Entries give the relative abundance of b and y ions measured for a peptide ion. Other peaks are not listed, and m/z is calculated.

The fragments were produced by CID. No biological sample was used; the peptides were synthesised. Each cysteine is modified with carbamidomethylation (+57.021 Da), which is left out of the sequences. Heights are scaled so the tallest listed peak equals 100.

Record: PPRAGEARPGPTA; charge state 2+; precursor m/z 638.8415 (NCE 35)
mz: 288.16; abundance: 7; ann: y3
mz: 335.19; abundance: 9; ann: y7^2
mz: 345.18; abundance: 3; ann: y4
mz: 351.21; abundance: 6; ann: b3
mz: 418.23; abundance: 11; ann: b8^2
mz: 442.23; abundance: 36; ann: y5
mz: 463.74; abundance: 2; ann: y10^2
mz: 479.27; abundance: 6; ann: b5
mz: 495.27; abundance: 4; ann: b10^2
mz: 541.79; abundance: 100; ann: y11^2
mz: 543.79; abundance: 3; ann: b11^2
mz: 590.32; abundance: 28; ann: y12^2
mz: 594.32; abundance: 19; ann: b12^2
mz: 598.33; abundance: 10; ann: y6
mz: 608.32; abundance: 87; ann: b6
mz: 669.37; abundance: 91; ann: y7
mz: 679.35; abundance: 5; ann: b7
mz: 798.41; abundance: 3; ann: y8
mz: 835.45; abundance: 11; ann: b8
mz: 855.43; abundance: 15; ann: y9
mz: 926.47; abundance: 41; ann: y10
mz: 1082.57; abundance: 3; ann: y11

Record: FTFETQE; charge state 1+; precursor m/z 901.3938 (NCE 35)
mz: 276.12; abundance: 4; ann: y2
mz: 377.17; abundance: 23; ann: y3
mz: 396.19; abundance: 1; ann: b3
mz: 506.21; abundance: 16; ann: y4
mz: 525.23; abundance: 33; ann: b4
mz: 626.28; abundance: 44; ann: b5
mz: 653.28; abundance: 29; ann: y5
mz: 754.34; abundance: 100; ann: b6

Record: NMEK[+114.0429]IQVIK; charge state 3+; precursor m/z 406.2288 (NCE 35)
mz: 130.60; abundance: 5; ann: y2^2
mz: 147.11; abundance: 16; ann: y1
mz: 180.14; abundance: 1; ann: y3^2
mz: 244.17; abundance: 12; ann: y4^2
mz: 246.09; abundance: 24; ann: b2
mz: 260.20; abundance: 17; ann: y2
mz: 300.71; abundance: 15; ann: y5^2
mz: 309.14; abundance: 10; ann: b4^2
mz: 359.27; abundance: 43; ann: y3
mz: 365.68; abundance: 30; ann: b5^2
mz: 375.13; abundance: 14; ann: b3
mz: 421.78; abundance: 20; ann: y6^2
mz: 429.71; abundance: 11; ann: b6^2
mz: 479.24; abundance: 30; ann: b7^2
mz: 486.30; abundance: 100; ann: y7^2
mz: 487.32; abundance: 79; ann: y4
mz: 535.79; abundance: 9; ann: b8^2
mz: 551.82; abundance: 51; ann: y8^2
mz: 600.41; abundance: 23; ann: y5
mz: 617.27; abundance: 4; ann: b4
mz: 730.36; abundance: 4; ann: b5
mz: 957.48; abundance: 2; ann: b7